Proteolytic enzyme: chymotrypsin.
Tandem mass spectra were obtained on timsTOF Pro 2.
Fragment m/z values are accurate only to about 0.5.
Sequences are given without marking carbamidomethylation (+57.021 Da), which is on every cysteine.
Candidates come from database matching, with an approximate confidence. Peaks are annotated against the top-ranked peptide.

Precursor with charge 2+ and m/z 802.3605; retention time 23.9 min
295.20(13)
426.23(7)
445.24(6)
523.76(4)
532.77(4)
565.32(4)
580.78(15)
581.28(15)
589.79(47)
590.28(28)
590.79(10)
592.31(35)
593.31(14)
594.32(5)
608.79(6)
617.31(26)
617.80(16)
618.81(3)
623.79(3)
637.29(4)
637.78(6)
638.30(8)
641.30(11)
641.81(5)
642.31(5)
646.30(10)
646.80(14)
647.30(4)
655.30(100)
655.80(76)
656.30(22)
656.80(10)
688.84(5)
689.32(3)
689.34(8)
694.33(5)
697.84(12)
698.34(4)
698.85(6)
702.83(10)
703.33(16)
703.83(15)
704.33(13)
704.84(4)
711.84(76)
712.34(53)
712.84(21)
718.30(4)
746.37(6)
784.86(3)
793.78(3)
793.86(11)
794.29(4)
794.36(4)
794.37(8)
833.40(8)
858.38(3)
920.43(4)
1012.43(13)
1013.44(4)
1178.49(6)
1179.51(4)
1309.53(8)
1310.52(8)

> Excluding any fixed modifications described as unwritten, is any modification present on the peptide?
No modifications to list.

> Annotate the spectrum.
295.20 y2 +IY, 426.23 y3 +M, 858.38 y8, 1012.43 y10 +PG, 445.24 b4, 592.31 b5 +F, 689.34 b6 +P, 746.37 b7 +G, 833.40 b8 +S, 920.43 b9 +S, 1178.49 b12 +GSN, 589.79 b12++, 1309.53 b13 +M, 655.30 b13++, 711.84 b14++ +I, 718.30 a7, 593.31 b5 isotope, 1013.44 y10 isotope, 1179.51 b12 isotope, 1310.52 b13 isotope

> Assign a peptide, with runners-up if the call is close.
SSNRFPGSSGSNMIY
ID confidence: 0.99
Alternatives: -

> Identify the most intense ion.
m/z 655.30 corresponds to b13++, i.e. the first 13 residues (SSNRFPGSSGSNM), charge 2+.

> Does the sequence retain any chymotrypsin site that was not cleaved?
Missed sites: 0.

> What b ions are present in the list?
b4, b5, b6, b7, b8, b9, b12, b13 and b14.

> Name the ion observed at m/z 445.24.
The signal at m/z 445.24 corresponds to b4, namely the first 4 residues (SSNR), charge 1+.